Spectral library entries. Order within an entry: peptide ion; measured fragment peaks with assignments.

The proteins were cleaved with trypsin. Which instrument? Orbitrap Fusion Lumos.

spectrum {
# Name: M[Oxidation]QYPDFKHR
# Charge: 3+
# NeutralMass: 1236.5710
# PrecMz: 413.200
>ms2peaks
(112.087,0.065) (imm R-NH3);
(116.071,0.062);
(120.081,0.925) (imm F);
(129.066,0.061);
(129.102,1.000);
(130.051,0.052);
(130.065,0.130);
(130.086,0.283);
(136.076,0.681) (imm Y);
(141.102,0.049);
(143.118,0.107);
(147.113,0.356);
(157.133,0.115);
(158.092,0.134) (y1-NH3);
(159.078,0.050);
(159.092,0.215);
(165.070,0.085);
(173.128,0.078);
(175.119,0.712) (y1);
(183.113,0.075);
(183.150,0.068);
(185.093,0.069) (internal PD-CO);
(185.129,0.083);
(185.165,0.058);
(187.109,0.059);
(187.145,0.076);
(197.129,0.081);
(197.166,0.050);
(199.180,0.085);
(201.124,0.090);
(213.087,0.176) (internal PD);
(219.149,0.124);
(230.148,0.053);
(245.092,0.070);
(246.182,0.103);
(247.109,0.050);
(251.103,0.254);
(260.197,0.061);
(262.151,0.070);
(271.175,0.085);
(272.176,0.100);
(276.101,0.064) (b2);
(285.088,0.070);
(288.203,0.130);
(294.176,0.270) (y4^2);
(300.161,0.057);
(312.178,0.327) (y2);
(328.130,0.121);
(359.241,0.391);
(375.171,0.058);
(375.237,0.088);
(391.204,0.107);
(400.215,0.188) (y6^2);
(439.165,0.055) (b3);
(440.274,0.209) (y3);
(458.309,0.118);
(474.258,0.050);
(538.304,0.053);
(546.351,0.065);
(587.344,0.159) (y4);
(650.339,0.054);
(702.371,0.164) (y5);
(711.366,0.175);
(799.420,0.109) (y6)
}
How sure: 0.99

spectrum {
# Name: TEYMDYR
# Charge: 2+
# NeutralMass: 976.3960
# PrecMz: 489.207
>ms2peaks
(101.071,0.083);
(102.055,0.066) (imm E);
(110.071,0.047);
(120.081,0.497);
(129.066,0.070);
(129.102,0.301);
(130.086,0.085);
(136.076,0.331) (imm Y);
(140.071,0.133);
(141.102,0.063);
(147.113,0.206);
(159.076,0.051);
(168.066,0.120);
(169.097,0.046);
(169.134,0.044);
(173.129,0.082);
(175.119,0.228) (y1);
(177.102,0.058);
(185.092,0.123);
(187.144,0.065);
(196.145,0.071);
(197.129,0.079);
(201.124,0.059);
(203.103,0.689) (a2);
(205.098,0.116);
(214.155,0.107);
(219.150,0.065);
(231.098,0.290) (b2);
(258.145,0.060);
(267.115,0.051);
(294.149,0.061);
(321.157,0.060) (y2-NH3);
(333.177,0.055);
(338.183,1.000) (y2);
(365.189,0.086);
(368.171,0.051);
(372.225,0.058);
(388.711,0.102);
(410.141,0.059) (internal YMD);
(436.223,0.109);
(443.225,0.068);
(453.204,0.059) (y3);
(453.253,0.090);
(461.250,0.057);
(471.294,0.097);
(535.290,0.117);
(584.252,0.181) (y4);
(590.279,0.091);
(630.345,0.047);
(661.319,0.230);
(678.354,0.051);
(679.356,0.070);
(701.379,0.058);
(730.377,0.058);
(735.336,0.136);
(747.312,0.678) (y5);
(774.396,0.088);
(776.418,0.054);
(808.439,0.128);
(831.419,0.241);
(849.438,0.052);
(864.438,0.057);
(876.354,0.090) (y6);
(905.485,0.056)
}
How sure: 0.99

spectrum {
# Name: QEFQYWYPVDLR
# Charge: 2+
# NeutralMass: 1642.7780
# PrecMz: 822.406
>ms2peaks
(136.076,0.456) (imm Y);
(147.113,0.191);
(159.092,0.184) (imm W);
(169.134,0.096) (internal PV-CO);
(173.129,0.081);
(175.119,0.392) (y1);
(178.306,0.135);
(183.148,0.085);
(185.093,0.089);
(185.128,0.091);
(185.165,0.115);
(197.129,0.188) (internal PV);
(201.124,0.205) (internal DL-CO);
(207.113,0.140);
(211.144,0.076);
(212.104,0.167);
(213.087,0.148);
(214.155,0.196);
(215.139,0.141);
(227.176,0.082);
(228.136,0.113);
(229.118,0.105) (internal DL);
(230.113,0.123) (a2);
(235.108,0.212);
(240.099,0.150) (b2-H2O);
(241.082,0.134) (b2-NH3);
(242.150,0.091);
(244.168,0.090);
(258.108,0.230) (b2);
(259.093,0.107);
(261.160,0.087);
(276.135,0.325) (internal FQ);
(279.098,0.085);
(288.204,1.000) (y2);
(312.157,0.094) (internal PVD);
(348.194,0.112);
(350.136,0.265);
(386.212,0.078);
(387.169,0.161) (b3-H2O);
(388.152,0.130) (b3-NH3);
(403.236,0.092) (y3);
(405.177,0.220) (b3);
(463.220,0.091);
(491.228,0.075);
(515.220,0.097) (b4-H2O);
(516.210,0.086) (b4-NH3);
(582.323,0.102) (y5-NH3);
(584.224,0.114);
(599.354,0.504) (y5);
(649.332,0.114);
(762.416,0.499) (y6);
(800.400,0.080);
(812.921,0.082);
(813.414,0.102);
(912.415,0.210);
(922.428,0.078);
(932.452,0.077);
(948.494,0.679) (y7);
(1011.482,0.083);
(1111.557,0.548) (y8);
(1197.574,0.252);
(1222.585,0.099) (y9-NH3);
(1239.621,0.220) (y9);
(1386.675,0.283) (y10)
}
How sure: 0.90